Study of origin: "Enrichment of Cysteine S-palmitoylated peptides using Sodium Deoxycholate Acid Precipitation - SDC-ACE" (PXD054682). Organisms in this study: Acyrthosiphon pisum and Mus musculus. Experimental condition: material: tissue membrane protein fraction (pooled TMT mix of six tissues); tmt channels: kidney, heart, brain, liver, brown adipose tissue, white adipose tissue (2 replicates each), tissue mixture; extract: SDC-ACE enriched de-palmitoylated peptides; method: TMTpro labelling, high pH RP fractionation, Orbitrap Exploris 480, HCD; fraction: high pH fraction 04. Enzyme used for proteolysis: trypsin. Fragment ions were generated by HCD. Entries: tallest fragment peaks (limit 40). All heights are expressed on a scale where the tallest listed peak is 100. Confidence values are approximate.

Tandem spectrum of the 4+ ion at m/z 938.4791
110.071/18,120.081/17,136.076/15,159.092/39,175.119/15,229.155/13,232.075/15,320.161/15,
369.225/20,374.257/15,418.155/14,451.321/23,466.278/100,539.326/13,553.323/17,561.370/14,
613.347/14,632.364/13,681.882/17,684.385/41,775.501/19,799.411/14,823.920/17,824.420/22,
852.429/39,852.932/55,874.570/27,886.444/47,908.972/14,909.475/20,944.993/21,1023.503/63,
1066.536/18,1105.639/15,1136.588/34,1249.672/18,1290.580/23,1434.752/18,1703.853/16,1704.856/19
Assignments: 175.119 y1 +R, 369.225 y3 +PP, 466.278 y4 +P, 613.347 y5 +F, 684.385 y6 +A, 799.411 y7 +D, 886.444 y8 +S, 1023.503 y9 +H, 1136.588 y10 +L, 1249.672 y11 +L, 1434.752 y13 +GQ, 823.920 y15 2+ +PD, 1703.853 y16 +G, 852.429 y16 2+, 908.972 y17 2+ +L, 561.370 b3 +K[TMTpro]GA, 775.501 b5 +TL, 874.570 b6 +V, 1105.639 b8 +C[Carbamidomethyl]A, 553.323 b8 2+, 681.882 b10 2+ +WA, 232.075 int. C[Carbamidomethyl]A, 418.155 int. C[Carbamidomethyl]AW, 110.071 immonium H, 120.081 immonium F, 159.092 immonium W, 824.420 y15 2+ isotope, 852.932 y16 2+ isotope, 909.475 y17 2+ isotope, 1704.856 y16 isotope
Top candidate: K[TMTpro]GATLVC[Carbamidomethyl]AWAEEGADALGPDGQLLHSDAFPPPR
Est. probability: 80%
Also possible: [TMTpro]-KGATLVC[Carbamidomethyl]AWAEEGADALGPDGQLLHSDAFPPPR [15%]
Source protein: Ketohexokinase (Khk, P97328)
Protein positions: 217-249
Precursor neutral mass: 3749.887 Da